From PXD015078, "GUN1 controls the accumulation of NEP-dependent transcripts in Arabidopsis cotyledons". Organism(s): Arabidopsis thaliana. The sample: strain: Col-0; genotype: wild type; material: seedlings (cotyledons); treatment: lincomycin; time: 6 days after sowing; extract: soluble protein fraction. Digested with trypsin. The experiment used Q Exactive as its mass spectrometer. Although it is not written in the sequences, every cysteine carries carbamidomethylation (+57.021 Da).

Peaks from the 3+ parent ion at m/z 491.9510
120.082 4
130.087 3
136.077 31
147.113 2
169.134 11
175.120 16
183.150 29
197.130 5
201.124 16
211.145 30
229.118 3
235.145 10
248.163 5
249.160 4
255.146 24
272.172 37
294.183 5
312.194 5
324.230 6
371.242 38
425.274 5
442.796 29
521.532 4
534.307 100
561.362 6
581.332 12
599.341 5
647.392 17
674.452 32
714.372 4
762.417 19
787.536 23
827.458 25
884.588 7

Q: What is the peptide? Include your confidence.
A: LPITSSLDIYVPR (0.99)

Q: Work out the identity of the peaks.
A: 136.08 is Y immonium; 169.13 is int(VP-CO); 175.12 is y1; 183.15 is a2; 197.13 is int(VP); 201.12 is int(SL); 211.15 is b2; 229.12 is int(LD); 255.15 is y2-NH3; 272.17 is y2; 294.18 is int(PIT-H2O); 312.19 is int(PIT); 324.23 is b3; 371.24 is y3; 425.27 is b4; 534.31 is y4; 581.33 is b6-H2O; 599.34 is b6; 647.39 is y5; 762.42 is y6; 827.46 is b8

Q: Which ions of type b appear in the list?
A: b2, b3, b4, b6 and b8.

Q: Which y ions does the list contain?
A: y1, y2, y3, y4, y5 and y6.

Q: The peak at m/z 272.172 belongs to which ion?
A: The ion y2 accounts for m/z 272.172: the last 2 residues (PR), charge 1+.

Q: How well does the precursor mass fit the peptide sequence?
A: m/z (calc) = 491.9486; error = +4.9 ppm.